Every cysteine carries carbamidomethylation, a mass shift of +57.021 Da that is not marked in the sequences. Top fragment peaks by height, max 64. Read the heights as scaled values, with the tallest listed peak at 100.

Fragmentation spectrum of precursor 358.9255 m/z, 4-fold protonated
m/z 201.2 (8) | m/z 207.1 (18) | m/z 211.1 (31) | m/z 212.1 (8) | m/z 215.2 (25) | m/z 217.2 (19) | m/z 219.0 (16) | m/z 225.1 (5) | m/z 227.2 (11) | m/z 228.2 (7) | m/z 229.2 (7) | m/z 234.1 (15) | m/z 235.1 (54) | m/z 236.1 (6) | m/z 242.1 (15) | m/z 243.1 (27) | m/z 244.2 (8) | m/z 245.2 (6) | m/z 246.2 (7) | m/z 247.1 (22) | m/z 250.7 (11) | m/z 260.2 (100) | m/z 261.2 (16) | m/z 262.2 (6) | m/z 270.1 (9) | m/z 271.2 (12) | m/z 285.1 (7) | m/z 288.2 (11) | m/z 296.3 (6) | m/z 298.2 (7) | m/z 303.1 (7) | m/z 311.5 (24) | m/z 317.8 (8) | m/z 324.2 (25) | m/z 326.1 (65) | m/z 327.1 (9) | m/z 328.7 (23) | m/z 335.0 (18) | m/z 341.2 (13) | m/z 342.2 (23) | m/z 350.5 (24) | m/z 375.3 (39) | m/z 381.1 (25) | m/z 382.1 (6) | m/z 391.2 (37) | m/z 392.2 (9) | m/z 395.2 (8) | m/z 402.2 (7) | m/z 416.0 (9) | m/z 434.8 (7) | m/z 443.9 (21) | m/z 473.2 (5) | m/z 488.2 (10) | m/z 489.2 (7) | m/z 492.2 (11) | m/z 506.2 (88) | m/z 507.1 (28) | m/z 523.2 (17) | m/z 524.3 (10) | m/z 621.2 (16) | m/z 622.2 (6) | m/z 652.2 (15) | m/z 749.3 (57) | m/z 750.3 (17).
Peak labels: [(303.1, "y2 +RK"), (523.2, "y4 +GY"), (652.2, "y5 +E"), (749.3, "y6 +P"), (375.3, "y6^2"), (443.9, "y7^2 +H"), (492.2, "y8^2 +P"), (391.2, "b7^2"), (750.3, "y6+i")]
Top candidate: NFGMPHPEGYRK 99%
PTMs: none; Precursor mass error: +0.8 ppm; Share of listed intensity explained: 19%; Backbone bonds with an ion: 6 of 11; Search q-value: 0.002; Protein: Acetyl-coenzyme A carboxylase carboxyl transferase subunit alpha (accA, O34847); Organism: Bacillus subtilis

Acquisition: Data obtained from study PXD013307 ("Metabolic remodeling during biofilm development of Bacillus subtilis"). Sample origin: Bacillus subtilis subsp. subtilis NCIB 3610 = ATCC 6051 = DSM 10. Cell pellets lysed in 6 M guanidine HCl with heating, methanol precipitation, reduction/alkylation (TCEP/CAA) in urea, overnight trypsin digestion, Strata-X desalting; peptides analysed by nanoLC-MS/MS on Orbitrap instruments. Recorded for this sample: strain: NCIB 3610; material: pellicle biofilm cells; time: 28 h. The protease here was trypsin. Dissociation method: HCD. Fragment masses are of low resolution, good to about 0.5 m/z.